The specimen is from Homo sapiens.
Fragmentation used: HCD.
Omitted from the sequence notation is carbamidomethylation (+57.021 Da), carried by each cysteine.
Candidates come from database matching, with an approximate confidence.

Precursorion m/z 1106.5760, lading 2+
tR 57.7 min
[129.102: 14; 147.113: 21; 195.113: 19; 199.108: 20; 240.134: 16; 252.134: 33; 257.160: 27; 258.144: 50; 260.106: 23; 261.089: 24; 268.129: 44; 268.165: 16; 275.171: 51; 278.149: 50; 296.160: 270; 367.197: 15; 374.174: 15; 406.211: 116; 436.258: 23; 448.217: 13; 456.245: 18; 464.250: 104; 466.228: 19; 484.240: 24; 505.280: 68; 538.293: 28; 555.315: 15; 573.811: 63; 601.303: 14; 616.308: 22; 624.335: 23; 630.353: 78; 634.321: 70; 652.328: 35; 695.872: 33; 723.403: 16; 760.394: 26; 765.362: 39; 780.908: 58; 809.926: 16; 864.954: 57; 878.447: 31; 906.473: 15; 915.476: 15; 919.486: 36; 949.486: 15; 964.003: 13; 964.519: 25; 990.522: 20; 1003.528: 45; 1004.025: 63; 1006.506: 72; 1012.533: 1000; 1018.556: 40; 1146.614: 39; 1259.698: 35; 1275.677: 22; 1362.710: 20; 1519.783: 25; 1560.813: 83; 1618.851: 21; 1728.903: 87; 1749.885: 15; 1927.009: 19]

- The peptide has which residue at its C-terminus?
  That is lysine (K).

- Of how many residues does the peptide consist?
  A total of 22 residues.

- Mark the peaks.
  1012.533 y20^2; 296.160 int. TPP; 406.211 y3; 464.250 int. PPTPA; 1728.903 y17; 1560.813 y15; 1006.506 y9; 634.321 y5; 505.280 y4; 1004.025 y20-NH3^2; 780.908 y15^2; 864.954 y17^2; 275.171 y2; 278.149 int. TPP-H2O; 258.144 a3; 1003.528 y20-H2O^2; 268.129 b3-H2O; 765.362 y6; 652.328 b7; 878.447 y7; 257.160 y2-H2O; 261.089 int. ME; 484.240 b5; 260.106 int. MQ; 624.335 a7; 1275.677 y12; 616.308 y5-H2O; 147.113 y1; 199.108 int. TP; 1362.710 y13; 195.113 int. PP; 466.228 b5-H2O; 1927.009 y19; 456.245 a5; 374.174 int. LME; 949.486 y8; 906.473 y18-H2O^2; 367.197 int. PTPA; 555.315 int. PTSGIV; 915.476 y18^2; 129.102 y1-H2O; 964.003 y19^2

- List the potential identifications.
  {"STPPTPAPTSGIVGALMEVMQK": "confident"}

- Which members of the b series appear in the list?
  b5 and b7.